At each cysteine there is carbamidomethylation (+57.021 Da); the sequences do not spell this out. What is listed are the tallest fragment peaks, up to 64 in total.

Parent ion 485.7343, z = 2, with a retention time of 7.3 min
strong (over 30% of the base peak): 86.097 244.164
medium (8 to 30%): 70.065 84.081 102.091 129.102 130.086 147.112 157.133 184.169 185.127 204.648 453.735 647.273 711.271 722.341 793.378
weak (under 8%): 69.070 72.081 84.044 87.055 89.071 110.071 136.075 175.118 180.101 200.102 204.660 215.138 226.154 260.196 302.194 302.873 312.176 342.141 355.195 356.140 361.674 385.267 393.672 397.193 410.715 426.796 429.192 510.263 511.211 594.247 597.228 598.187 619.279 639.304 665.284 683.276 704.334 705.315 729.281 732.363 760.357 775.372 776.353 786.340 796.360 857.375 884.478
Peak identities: 147.112: y1, 260.196: y2, 639.304: y5, 786.340: y6, 393.672: y6 2+, 857.375: y7, 429.192: y7 2+, 185.127: b2, 597.228: b5, 711.271: b6, 129.102: y1-H2O, 130.086: y1-NH3, 722.341: y6-CH4SO, 361.674: y6-CH4SO 2+, 793.378: y7-CH4SO, 397.193: y7-CH4SO 2+, 647.273: b6-CH4SO, 760.357: b7-CH4SO, 157.133: a2, 683.276: a6, 453.735: precursor-CH4SO 2+, 84.081: Imm-K-NH3, 86.097: Imm-L/I, 87.055: Imm-N
Putative peptide: LAM[Oxidation]ENNIK, carrying a sodium ion in place of a proton (+21.982 Da) at an undetermined site
Probability: 90%
Other contenders: nothing close
Species: Mus musculus

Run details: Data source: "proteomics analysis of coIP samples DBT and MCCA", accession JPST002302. The sample analysed here came from Mus musculus. Experimental condition: genotype: wild type; treatment: anti-DBT antibody pull-down. Enzymatic digestion was performed using trypsin. Fragment spectra were generated by HCD and measured on Q Exactive.